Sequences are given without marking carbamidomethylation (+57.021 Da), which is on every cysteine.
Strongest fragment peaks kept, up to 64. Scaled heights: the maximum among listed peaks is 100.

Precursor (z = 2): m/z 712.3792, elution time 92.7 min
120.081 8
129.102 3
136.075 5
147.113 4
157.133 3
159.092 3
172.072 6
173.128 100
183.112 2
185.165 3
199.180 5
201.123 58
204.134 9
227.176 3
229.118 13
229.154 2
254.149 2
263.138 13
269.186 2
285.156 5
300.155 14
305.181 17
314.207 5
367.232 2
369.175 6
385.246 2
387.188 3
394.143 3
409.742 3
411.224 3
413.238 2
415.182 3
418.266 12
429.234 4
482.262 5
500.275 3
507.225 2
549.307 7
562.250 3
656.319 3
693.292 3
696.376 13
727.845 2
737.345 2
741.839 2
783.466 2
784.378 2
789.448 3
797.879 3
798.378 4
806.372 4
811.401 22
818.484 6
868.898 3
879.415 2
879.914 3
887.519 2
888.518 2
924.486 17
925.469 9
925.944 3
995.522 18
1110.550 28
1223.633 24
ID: SILDALDFMLTGK
Certainty: 99%
Runners-up: nothing close
Modified residues: none | Chemical formula: C64H106N14O20S | Precursor error: +0.7 ppm | Bond coverage: 11 of 12 | Taxon: Psylliodes chrysocephalus | Peptide ends: one end was not made by the enzyme | Order taken from the database: S1-I2
Assigned peaks: immonium F 120.08, y1-H2O 129.10, y1 147.11, a2 173.13, b2-H2O 183.11, int IL-CO 199.18, b2 201.12, y2 204.13, int IL 227.18, int LD 229.12, int LDA 300.16, y3 305.18, b3 314.21, int DFM 394.14, b4-H2O 411.22, int ILDA 413.24, int DALD 415.18, y4 418.27, b4 429.23, b5-H2O 482.26, b5 500.28, int LDFM 507.23, y5 549.31, y6 696.38, y7 811.40, y8 924.49, y9 995.52, y10 1110.55, y11 1223.63

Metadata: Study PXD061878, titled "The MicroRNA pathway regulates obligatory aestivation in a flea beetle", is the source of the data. The sample originates from Psylliodes chrysocephalus. Recorded for this sample: material: whole body, adult females (pool of 4). The digestion used trypsin. Spectra were recorded on Q Exactive using HCD fragmentation.